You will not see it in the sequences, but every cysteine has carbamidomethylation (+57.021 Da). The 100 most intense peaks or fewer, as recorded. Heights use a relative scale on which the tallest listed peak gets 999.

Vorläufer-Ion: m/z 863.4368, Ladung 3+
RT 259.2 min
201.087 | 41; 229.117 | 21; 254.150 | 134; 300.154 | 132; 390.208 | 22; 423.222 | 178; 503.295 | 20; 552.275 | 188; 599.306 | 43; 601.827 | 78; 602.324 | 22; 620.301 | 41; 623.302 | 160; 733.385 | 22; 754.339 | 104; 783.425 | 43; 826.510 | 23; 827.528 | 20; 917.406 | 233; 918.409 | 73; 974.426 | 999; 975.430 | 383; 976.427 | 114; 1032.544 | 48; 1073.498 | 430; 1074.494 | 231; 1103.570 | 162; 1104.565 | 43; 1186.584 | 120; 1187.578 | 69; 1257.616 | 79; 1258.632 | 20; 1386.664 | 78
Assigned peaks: 423.222 (y3 +FEK), 623.302 (y5 +AE), 754.339 (y6 +M), 917.406 (y7 +Y), 974.426 (y8 +G), 1073.498 (y9 +V), 1186.584 (y10 +L), 1257.616 (y11 +A), 1386.664 (y12 +E), 620.301 (b6), 733.385 (b7 +L), 1032.544 (b10 +GLE), 1103.570 (b11 +A), 254.150 (b3-H2O), 201.087 (EA internal), 229.117 (VE internal), 300.154 (GLE internal), 918.409 (y7 isotope), 975.430 (y8 isotope), 976.427 (y8 2nd isotope), 1074.494 (y9 isotope), 1104.565 (b11 isotope), 1187.578 (y10 isotope)
Best candidate: ASIYNALGLEAVEALVGYMAEFEK
Match confidence: 0.99
PTMs: none
Molecular formula: C118H182N26O37S
Calculated monoisotopic mass: 2587.2880 Da
Protein match: Phosphoserine aminotransferase (serC, Q88M07)
Organism: Pseudomonas putida
Precursor neutral mass: 2587.289 Da
Residues the ladder does not order: A1-A6, G8-E10, A20-E21, F22-K24

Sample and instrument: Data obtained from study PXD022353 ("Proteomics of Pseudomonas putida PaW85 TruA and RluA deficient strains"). Derived from Pseudomonas putida KT2440. Experimental condition: strain: PaW85 (KT2440 isogenic); material: whole cells; genotype: wild type; medium: M9 glucose + casamino acids; time: mid-log phase. Protein cleavage by trypsin. Mass spectrometer: LTQ Orbitrap XL.